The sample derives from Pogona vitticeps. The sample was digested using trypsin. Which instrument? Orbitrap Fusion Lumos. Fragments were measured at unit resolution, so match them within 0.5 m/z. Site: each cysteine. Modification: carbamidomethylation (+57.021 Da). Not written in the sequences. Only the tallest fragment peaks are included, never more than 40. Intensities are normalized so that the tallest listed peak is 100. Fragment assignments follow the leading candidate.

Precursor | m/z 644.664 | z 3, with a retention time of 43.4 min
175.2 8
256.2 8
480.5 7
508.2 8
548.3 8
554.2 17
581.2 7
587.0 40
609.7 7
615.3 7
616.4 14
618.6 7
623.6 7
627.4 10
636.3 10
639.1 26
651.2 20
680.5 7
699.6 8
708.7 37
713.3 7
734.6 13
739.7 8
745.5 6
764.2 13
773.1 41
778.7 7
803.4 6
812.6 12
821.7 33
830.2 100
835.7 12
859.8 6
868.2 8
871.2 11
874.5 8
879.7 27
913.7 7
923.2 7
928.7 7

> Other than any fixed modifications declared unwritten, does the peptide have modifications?
No, none to report.

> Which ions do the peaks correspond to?
651.2: y11(2+), 708.7: y12(2+), 773.1: y13(2+), 830.2: y14(2+), 923.2: y16(2+), 256.2: b3-H2O, 615.3: b6-NH3, 175.2: y1 or b2, 879.7: y15(2+) or b16(2+), 639.1: p-H2O(3+)

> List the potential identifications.
SSVNEDEAKAETIRNLR (confidence 99%)

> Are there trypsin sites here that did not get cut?
2: after K9 and R14.

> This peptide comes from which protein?
Synapsin-2 (SYN2, A0A6J0UDL7), residues 561 to 577.

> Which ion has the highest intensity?
That's y14(2+) at m/z 830.2, in other words the last 14 residues (NEDEAKAETIRNLR), charge 2+.

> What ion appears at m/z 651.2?
m/z 651.2 represents y11(2+), namely the last 11 residues (EAKAETIRNLR), charge 2+.